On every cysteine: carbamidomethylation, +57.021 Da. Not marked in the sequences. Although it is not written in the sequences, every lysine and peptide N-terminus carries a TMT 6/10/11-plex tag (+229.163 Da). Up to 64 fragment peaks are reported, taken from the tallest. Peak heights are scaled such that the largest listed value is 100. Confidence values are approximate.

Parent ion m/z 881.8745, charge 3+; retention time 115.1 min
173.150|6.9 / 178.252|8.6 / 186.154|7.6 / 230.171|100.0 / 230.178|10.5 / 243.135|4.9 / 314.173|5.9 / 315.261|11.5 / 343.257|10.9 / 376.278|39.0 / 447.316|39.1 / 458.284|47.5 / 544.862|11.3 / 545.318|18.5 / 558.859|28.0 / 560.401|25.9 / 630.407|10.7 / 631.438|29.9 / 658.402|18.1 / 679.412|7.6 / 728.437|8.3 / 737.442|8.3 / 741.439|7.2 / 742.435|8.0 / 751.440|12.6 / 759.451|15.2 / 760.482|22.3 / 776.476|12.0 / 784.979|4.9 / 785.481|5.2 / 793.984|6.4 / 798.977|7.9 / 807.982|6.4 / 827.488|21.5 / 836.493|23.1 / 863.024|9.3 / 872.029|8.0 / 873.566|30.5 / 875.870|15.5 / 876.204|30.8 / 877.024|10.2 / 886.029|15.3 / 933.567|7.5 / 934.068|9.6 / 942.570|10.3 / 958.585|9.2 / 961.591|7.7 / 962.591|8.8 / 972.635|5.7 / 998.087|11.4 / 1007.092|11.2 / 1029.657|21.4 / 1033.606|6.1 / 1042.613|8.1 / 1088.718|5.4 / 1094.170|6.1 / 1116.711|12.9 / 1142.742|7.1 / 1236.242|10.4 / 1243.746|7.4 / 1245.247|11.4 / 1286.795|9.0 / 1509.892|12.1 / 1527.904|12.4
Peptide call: LDSLTKP(+15.99)QGSLGVLEALAK - 0.75
Precursor neutral mass: 2642.602 Da
Ion assignments:
- y1, 376.278
- y2, 447.316
- y3, 560.401
- y4, 631.438
- y5, 760.482
- y6, 873.566
- y7, 972.635
- y8, 1029.657
- y9, 1142.742
- y11, 1286.795
- y13, 1527.904
- b1, 343.257
- b2, 458.284
- b3, 545.318
- b4, 658.402
- b5, 759.451
- b6, 1116.711
- b6²⁺, 558.859
- b8²⁺, 679.412
- b10²⁺, 751.440
- b11²⁺, 807.982
- b12²⁺, 836.493
- b13²⁺, 886.029
- b14²⁺, 942.570
- b15²⁺, 1007.092
- b16²⁺, 1042.613
- y13-H2O, 1509.892
- b5-H2O, 741.439
- b10-H2O²⁺, 742.435
- b11-H2O²⁺, 798.977
- b12-H2O²⁺, 827.488
- b13-H2O²⁺, 877.024
- b14-H2O²⁺, 933.567
- b15-H2O²⁺, 998.087
- b16-H2O²⁺, 1033.606
- a1, 315.261
- a4, 630.407
- a6, 1088.718
- prec-H2O³⁺, 875.870
- prec-NH3³⁺, 876.204
- internal-LE, 243.135
- internal-LEA, 314.173
- intact tag, 230.171
- b14-H2O²⁺ isotope, 934.068

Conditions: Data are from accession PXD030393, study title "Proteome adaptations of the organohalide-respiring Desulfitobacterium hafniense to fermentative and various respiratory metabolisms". The sample was prepared from Desulfitobacterium hafniense DCB-2. The sample: strain: DCB-2; material: cells; extract: OFF-Gel peptide fraction; fraction: 07. Protein cleavage by trypsin. Acquisition: HCD on Orbitrap Fusion Lumos.